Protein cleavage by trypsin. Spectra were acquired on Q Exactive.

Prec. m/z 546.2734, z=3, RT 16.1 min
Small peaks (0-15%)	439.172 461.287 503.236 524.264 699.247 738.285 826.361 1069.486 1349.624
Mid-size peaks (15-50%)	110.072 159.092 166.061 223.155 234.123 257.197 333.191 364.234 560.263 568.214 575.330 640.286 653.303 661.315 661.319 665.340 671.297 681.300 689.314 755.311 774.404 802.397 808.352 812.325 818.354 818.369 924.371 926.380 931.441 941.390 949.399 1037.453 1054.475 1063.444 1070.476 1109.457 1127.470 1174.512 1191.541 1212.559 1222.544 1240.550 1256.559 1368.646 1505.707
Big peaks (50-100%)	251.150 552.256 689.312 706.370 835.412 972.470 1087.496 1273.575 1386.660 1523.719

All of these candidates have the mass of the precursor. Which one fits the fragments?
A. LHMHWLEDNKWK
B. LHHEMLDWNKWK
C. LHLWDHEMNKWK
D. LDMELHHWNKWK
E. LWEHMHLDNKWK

C
Number of matched b and y ions: 6 for A, 6 for B, 15 for C, 4 for D and 4 for E.

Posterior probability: 99%
Peaks accounted for: 333.19 is y2; 461.29 is y3; 575.33 is y4; 706.37 is y5; 835.41 is y6; 972.47 is y7; 1087.50 is y8; 1273.58 is y9; 1386.66 is y10; 1523.72 is y11; 251.15 is b2; 364.23 is b3; 665.34 is b5; 802.40 is b6; 931.44 is b7; 1069.49 is y8-18; 1070.48 is y8-17; 1256.56 is y9-17; 1368.65 is y10-18; 1505.71 is y11-18; 223.16 is a2; 774.40 is a6; 439.17 is int. WDH; 552.26 is int. HLWD; 560.26 is int. MNKW; 568.21 is int. WDHE; 110.07 is immonium H; 159.09 is immonium W